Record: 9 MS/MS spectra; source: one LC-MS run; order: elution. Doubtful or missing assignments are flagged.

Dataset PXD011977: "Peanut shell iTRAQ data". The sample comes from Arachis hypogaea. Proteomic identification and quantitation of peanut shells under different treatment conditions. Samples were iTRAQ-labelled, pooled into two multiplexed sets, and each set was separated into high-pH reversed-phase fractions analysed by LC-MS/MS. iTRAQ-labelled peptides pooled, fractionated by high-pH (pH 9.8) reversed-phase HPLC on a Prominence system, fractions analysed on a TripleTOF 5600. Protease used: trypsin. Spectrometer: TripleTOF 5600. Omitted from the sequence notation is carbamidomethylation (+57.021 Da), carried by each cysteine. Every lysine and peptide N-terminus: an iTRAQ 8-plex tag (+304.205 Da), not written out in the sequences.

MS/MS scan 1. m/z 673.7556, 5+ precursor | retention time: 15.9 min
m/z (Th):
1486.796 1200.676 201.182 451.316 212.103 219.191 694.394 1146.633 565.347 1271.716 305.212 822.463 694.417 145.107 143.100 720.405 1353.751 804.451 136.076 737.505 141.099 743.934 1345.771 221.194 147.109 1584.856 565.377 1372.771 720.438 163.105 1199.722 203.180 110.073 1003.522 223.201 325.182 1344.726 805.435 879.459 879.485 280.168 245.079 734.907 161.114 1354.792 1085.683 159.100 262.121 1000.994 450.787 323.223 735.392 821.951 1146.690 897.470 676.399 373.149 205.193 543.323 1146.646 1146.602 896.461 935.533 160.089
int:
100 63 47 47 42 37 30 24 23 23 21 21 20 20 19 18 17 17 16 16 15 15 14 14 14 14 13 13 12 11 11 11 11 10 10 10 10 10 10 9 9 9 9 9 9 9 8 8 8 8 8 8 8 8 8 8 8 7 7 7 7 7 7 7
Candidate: KYGQDATNVGDEGGFAPNIQENK
Estimated probability: 99%
Other candidates: none found
Identified fragments:
* 451.316 = y1 +K
* 565.347 = y2 +N
* 694.394 = y3 +E
* 822.463 = y4 +Q
* 935.533 = y5 +I
* 1146.646 = y7 +PN
* 737.505 = b1 +K
* 450.787 = b2^2 +Y
* 543.323 = b4^2 +GQ
* 1200.676 = b5 +D
* 1271.716 = b6 +A
* 1372.771 = b7 +T
* 1486.796 = b8 +N
* 821.951 = b10^2 +VG
* 879.459 = b11^2 +D
* 1000.994 = b14^2 +EGG
* 676.399 = y3-H2O
* 804.451 = y4-H2O
* 805.435 = y4-NH3
* 734.907 = b8-H2O^2
* 735.392 = b8-NH3^2
* 212.103 = internal PN
* 325.182 = internal PNI
* 136.076 = immonium Y
* 305.212 = tag ion

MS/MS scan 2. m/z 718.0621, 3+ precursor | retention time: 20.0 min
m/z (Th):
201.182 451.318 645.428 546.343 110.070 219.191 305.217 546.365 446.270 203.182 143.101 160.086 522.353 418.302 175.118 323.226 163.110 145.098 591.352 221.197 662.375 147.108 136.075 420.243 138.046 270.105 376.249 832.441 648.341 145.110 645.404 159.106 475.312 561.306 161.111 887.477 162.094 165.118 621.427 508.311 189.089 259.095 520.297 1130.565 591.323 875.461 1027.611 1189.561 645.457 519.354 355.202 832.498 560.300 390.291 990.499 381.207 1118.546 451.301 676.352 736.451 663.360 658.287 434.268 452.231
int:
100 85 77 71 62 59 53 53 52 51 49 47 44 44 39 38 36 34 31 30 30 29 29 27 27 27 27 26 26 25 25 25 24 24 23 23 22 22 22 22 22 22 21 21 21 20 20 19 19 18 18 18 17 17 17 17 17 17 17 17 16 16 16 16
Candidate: IGAVPNGLSTDSDVAK
Estimated probability: 70%
Other candidates: none found
Identified fragments:
* 451.318 = y1 +K
* 522.353 = y2 +A
* 621.427 = y3 +V
* 736.451 = y4 +D
* 418.302 = b1 +I
* 475.312 = b2 +G
* 546.365 = b3 +A
* 645.428 = b4 +V

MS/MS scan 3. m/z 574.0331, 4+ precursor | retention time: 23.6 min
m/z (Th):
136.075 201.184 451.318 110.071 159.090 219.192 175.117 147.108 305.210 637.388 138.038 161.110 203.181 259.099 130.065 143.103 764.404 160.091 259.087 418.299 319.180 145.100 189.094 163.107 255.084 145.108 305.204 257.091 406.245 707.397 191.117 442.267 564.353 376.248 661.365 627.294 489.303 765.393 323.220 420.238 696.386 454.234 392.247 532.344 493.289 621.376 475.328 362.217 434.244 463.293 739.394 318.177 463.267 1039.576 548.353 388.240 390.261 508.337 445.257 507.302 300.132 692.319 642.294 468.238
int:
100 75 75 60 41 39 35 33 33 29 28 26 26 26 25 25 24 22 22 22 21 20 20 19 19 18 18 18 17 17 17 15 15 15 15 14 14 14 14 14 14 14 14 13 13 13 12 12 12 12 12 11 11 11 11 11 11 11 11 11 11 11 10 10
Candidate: TSVDGVFAAGDVQDHEWR
Estimated probability: 90%
Other candidates: none found
Identified fragments:
* 175.117 = y1 +R
* 627.294 = y4 +HEW
* 642.294 = y11^2
* 493.289 = b2 +TS
* 707.397 = b4 +VD
* 764.404 = b5 +G
* 564.353 = a3
* 110.071 = immonium H
* 159.090 = immonium W
* 305.210 = tag ion

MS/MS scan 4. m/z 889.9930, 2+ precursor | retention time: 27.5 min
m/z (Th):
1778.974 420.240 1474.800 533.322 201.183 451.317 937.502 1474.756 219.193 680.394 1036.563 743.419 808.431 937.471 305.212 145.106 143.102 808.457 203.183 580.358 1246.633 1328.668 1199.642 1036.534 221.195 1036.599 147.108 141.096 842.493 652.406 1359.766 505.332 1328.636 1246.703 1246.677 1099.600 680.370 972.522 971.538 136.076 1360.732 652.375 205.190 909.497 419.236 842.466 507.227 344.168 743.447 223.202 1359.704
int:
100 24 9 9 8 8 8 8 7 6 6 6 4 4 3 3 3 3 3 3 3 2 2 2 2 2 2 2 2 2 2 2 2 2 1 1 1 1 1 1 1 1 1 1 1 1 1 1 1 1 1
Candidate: DIFQEVYEK
Estimated probability: 99%
Other candidates: none found
Identified fragments:
* 451.317 = y1 +K
* 580.358 = y2 +E
* 743.419 = y3 +Y
* 842.493 = y4 +V
* 971.538 = y5 +E
* 1099.600 = y6 +Q
* 1246.677 = y7 +F
* 1359.766 = y8 +I
* 680.370 = y8^2
* 420.240 = b1 +D
* 533.322 = b2 +I
* 680.394 = b3 +F
* 808.457 = b4 +Q
* 937.502 = b5 +E
* 1036.563 = b6 +V
* 1199.642 = b7 +Y
* 1328.668 = b8 +E
* 505.332 = a2
* 652.406 = a3
* 909.497 = a5
* 1778.974 = precursor
* 136.076 = immonium Y
* 305.212 = tag ion

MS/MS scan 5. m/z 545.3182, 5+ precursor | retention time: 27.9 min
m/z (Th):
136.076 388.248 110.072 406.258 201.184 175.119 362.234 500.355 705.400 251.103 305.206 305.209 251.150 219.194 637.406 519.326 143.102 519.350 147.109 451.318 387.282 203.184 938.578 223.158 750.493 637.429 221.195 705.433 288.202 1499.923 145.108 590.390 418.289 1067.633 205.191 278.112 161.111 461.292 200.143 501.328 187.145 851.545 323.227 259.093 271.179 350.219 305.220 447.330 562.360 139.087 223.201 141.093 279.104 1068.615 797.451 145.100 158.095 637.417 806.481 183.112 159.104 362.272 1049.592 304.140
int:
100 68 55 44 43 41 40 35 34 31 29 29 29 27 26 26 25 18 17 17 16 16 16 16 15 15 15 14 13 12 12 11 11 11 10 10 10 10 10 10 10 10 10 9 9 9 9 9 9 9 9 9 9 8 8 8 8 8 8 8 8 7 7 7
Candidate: TLADYNIQKESTLHLVLR
Estimated probability: 99%
Other candidates: none found
Identified fragments:
* 175.119 = y1 +R
* 288.202 = y2 +L
* 500.355 = y4 +LV
* 637.417 = y5 +H
* 750.493 = y6 +L
* 851.545 = y7 +T
* 938.578 = y8 +S
* 1067.633 = y9 +E
* 1499.923 = y10 +K
* 406.258 = b1 +T
* 519.350 = b2 +L
* 590.390 = b3 +A
* 705.400 = b4 +D
* 158.095 = y1-NH3
* 271.179 = y2-NH3
* 1049.592 = y9-H2O
* 501.328 = b2-H2O
* 350.219 = internal HLV
* 110.072 = immonium H
* 136.076 = immonium Y

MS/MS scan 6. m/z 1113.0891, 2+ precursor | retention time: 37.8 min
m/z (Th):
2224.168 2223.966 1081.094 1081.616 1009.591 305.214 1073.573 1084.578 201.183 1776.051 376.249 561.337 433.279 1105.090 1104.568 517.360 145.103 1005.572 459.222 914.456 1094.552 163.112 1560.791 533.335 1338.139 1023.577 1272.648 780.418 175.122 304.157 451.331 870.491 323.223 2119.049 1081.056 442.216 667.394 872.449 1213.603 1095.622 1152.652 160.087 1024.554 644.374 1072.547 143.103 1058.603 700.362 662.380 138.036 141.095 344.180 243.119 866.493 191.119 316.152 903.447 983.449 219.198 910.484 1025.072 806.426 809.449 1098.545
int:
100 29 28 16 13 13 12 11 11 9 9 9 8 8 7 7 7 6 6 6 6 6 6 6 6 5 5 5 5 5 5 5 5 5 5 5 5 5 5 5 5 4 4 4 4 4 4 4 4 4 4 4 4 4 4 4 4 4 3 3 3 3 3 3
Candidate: AGQTFTIEPM[+15.9949]INAGIWR
Estimated probability: 99%
Other candidates: none found
Identified fragments:
* 175.122 = y1 +R
* 1073.573 = y9
* 376.249 = b1 +A
* 433.279 = b2 +G
* 561.337 = b3 +Q
* 662.380 = b4 +T
* 809.449 = b5 +F
* 910.484 = b6 +T
* 1023.577 = b7 +I
* 700.362 = y12-NH3^2
* 644.374 = b4-H2O
* 1005.572 = b7-H2O
* 533.335 = a3
* 1081.094 = precursor-CH4SO^2
* 1104.568 = precursor-NH3^2
* 305.214 = tag ion

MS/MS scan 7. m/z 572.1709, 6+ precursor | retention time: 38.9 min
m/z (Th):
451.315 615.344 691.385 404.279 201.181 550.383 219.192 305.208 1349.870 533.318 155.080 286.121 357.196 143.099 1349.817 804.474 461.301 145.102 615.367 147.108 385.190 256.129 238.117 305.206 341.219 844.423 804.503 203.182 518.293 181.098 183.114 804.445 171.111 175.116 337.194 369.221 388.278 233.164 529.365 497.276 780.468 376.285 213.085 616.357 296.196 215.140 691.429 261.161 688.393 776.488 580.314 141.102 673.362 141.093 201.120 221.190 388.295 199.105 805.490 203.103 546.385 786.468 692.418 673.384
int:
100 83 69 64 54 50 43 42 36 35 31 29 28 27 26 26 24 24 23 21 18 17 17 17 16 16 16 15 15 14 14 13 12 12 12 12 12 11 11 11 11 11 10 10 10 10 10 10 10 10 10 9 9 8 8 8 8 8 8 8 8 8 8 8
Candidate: VETGILKPGMVVTFAPTGLQTEVK
Estimated probability: 90%
Other candidates: none found
Identified fragments:
* 451.315 = y1 +K
* 550.383 = y2 +V
* 780.468 = y4 +TE
* 404.279 = b1 +V
* 533.318 = b2 +E
* 691.385 = b4 +TG
* 804.474 = b5 +I
* 1349.870 = b7 +LK
* 616.357 = b3-H2O
* 673.384 = b4-H2O
* 786.468 = b5-H2O
* 376.285 = a1
* 238.117 = internal PTG-H2O
* 256.129 = internal PTG
* 286.121 = internal PGM
* 385.190 = internal PGMV
* 305.208 = tag ion

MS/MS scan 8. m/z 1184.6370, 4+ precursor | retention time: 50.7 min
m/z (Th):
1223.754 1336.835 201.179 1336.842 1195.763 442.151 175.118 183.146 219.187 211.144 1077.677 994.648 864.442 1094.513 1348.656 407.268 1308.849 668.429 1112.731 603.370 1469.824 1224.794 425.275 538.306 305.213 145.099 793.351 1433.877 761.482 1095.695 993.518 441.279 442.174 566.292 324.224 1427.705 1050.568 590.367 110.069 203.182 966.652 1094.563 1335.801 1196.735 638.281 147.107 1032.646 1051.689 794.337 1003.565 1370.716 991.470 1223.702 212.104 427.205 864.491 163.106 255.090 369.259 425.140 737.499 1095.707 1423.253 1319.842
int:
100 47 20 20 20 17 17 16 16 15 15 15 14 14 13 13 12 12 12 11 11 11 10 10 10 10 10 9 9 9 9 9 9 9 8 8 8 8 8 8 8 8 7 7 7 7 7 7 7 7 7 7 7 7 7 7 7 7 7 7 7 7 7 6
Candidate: KGSITQIPILTMPNDDITHPTPDLTGYITEGQIYIDR
Estimated probability: 90%
Other candidates: none found
Identified fragments:
* 175.118 = y1 +R
* 566.292 = y4 +YID
* 864.442 = y7 +GQI
* 993.518 = y8 +E
* 1094.563 = y9 +T
* 1370.716 = y11 +YI
* 1427.705 = y12 +G
* 737.499 = b1 +K
* 369.259 = b1^2
* 441.279 = b3^2 +GS
* 994.648 = b4 +I
* 1095.695 = b5 +T
* 1223.754 = b6 +Q
* 1336.842 = b7 +I
* 1433.877 = b8 +P
* 1223.702 = b17^2
* 1077.677 = b5-H2O
* 603.370 = b6-H2O^2
* 966.652 = a4
* 1195.763 = a6
* 1308.849 = a7
* 324.224 = internal IPI
* 425.275 = internal PILT
* 110.069 = immonium H
* 305.213 = tag ion

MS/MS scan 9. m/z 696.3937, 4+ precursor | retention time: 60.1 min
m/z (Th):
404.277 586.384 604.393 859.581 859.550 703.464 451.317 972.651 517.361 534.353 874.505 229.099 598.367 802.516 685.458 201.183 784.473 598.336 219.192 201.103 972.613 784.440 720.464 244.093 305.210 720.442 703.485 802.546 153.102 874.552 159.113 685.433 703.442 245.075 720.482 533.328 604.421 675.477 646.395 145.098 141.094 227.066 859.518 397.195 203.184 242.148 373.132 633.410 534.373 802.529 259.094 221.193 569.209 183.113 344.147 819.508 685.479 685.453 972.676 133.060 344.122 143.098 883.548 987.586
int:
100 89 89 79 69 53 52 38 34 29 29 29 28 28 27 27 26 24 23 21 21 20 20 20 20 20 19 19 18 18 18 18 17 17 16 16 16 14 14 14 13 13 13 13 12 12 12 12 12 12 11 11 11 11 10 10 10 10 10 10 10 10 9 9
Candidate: VLSVVGLLQDEVDPMVSVM[+15.9949]K
Estimated probability: 85%
Other candidates: none found
Identified fragments:
* 451.317 = y1 +K
* 784.440 = y4 +SVM[+15.9949]
* 404.277 = b1 +V
* 517.361 = b2 +L
* 604.393 = b3 +S
* 703.464 = b4 +V
* 802.529 = b5 +V
* 859.550 = b6 +G
* 972.651 = b7 +L
* 534.353 = y2-CH4SO
* 586.384 = b3-H2O
* 685.453 = b4-H2O
* 373.132 = internal QDE
* 305.210 = tag ion